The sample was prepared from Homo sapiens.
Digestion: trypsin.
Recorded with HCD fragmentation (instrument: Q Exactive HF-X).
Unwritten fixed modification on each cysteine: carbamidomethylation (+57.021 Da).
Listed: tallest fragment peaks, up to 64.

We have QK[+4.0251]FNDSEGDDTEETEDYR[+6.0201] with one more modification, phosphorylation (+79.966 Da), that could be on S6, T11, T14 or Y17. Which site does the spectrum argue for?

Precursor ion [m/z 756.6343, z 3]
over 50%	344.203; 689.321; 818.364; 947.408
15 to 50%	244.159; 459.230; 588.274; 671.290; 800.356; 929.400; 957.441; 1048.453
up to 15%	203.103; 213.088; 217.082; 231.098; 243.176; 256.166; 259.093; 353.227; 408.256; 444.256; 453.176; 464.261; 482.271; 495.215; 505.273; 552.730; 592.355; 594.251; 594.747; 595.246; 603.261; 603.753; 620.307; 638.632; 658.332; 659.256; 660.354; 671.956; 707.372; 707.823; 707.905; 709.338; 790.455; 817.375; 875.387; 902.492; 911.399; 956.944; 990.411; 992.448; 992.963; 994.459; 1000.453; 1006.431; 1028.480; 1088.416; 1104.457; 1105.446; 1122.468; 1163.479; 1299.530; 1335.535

It sits on S6: QK[+4.0251]FNDS[+79.9663]EGDDTEETEDYR[+6.0201]. Looking at y8 at 1048.453, y9 at 1163.479 and y11 at 1335.535, the match is with S6, not with T11. S6, not T14, is consistent with y5 at 689.321, y6 at 818.364 and y7 at 947.408. y2 at 344.203, y5 at 689.321 and y6 at 818.364: consistent with S6, not with Y17.

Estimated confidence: 99%
Peaks accounted for:
* 344.20 = y2 +YR[+6.0201]
* 459.23 = y3 +D
* 588.27 = y4 +E
* 689.32 = y5 +T
* 818.36 = y6 +E
* 947.41 = y7 +E
* 1048.45 = y8 +T
* 1163.48 = y9 +D
* 1335.54 = y11 +GD
* 408.26 = b3 +QK[+4.0251]F
* 800.36 = y6-H2O
* 929.40 = y7-H2O
* 243.18 = b2-H2O
* 244.16 = b2-NH3
* 505.27 = b4-NH3
* 1122.47 = b10-H3PO4
* 203.10 = internal TE-CO
* 213.09 = internal TE-H2O
* 217.08 = internal DT
* 231.10 = internal TE
* 259.09 = internal EE